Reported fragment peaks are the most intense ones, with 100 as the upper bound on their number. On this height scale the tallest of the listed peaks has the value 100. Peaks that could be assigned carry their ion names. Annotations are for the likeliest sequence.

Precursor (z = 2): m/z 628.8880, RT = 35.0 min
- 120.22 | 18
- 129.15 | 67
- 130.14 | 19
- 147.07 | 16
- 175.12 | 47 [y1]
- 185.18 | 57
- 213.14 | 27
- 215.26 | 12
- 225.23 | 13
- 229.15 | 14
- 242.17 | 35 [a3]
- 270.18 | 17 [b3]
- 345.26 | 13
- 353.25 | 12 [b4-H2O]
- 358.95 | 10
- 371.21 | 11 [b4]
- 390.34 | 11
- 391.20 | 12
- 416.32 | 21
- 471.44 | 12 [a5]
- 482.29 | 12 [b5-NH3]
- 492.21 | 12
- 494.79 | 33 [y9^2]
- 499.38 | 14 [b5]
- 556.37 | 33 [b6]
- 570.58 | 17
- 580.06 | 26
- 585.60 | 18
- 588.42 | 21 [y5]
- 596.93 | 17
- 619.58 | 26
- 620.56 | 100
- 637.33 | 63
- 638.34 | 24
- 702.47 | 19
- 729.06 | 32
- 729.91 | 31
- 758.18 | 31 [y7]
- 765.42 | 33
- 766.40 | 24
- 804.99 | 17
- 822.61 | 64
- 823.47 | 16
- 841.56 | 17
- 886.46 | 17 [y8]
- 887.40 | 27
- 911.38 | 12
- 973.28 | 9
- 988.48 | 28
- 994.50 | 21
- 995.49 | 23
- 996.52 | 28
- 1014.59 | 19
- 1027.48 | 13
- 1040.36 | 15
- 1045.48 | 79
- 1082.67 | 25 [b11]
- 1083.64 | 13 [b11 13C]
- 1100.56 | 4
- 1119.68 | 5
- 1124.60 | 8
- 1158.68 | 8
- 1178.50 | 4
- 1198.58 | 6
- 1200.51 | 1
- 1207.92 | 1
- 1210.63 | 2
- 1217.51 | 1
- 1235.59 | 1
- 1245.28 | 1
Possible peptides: {"LGVTKGLTQALR": "98%"}
Mods: none | Formula: C55H101N17O16 | Calculated monoisotopic mass: 1255.7612 Da | Explained intensity: 22% | Residues the ladder does not order: L1-V3, T8-L11

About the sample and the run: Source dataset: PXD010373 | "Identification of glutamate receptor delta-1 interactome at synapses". Sample: Mus musculus. The study maps proteins that bind the glutamate receptor delta-1 (GluD1) at developing synapses, to explain how it organises inhibitory synapses. GluD1 was immunoprecipitated from synaptic membrane fractions of postnatal day 15 mouse brains in three independent replicates, each compared with a control pull-down using total rabbit IgG. Synaptic membranes from P15 brains; IP with anti-GluD1 or rabbit IgG cross-linked to protein G magnetic beads; on-bead trypsin/LysC digestion, C18 StageTip; nanoLC C18 50 cm, 100 min gradient; Orbitrap Fusion, HCD, ion trap MS/MS. Experimental condition: strain: Swiss; material: brain synaptic membrane fraction; time: postnatal day 15; extract: immunoprecipitation, on-bead tryptic digest. The sample was digested using trypsin. Recorded with HCD fragmentation (instrument: Orbitrap Fusion Lumos). The fragment scans are low resolution (about ±0.5 m/z).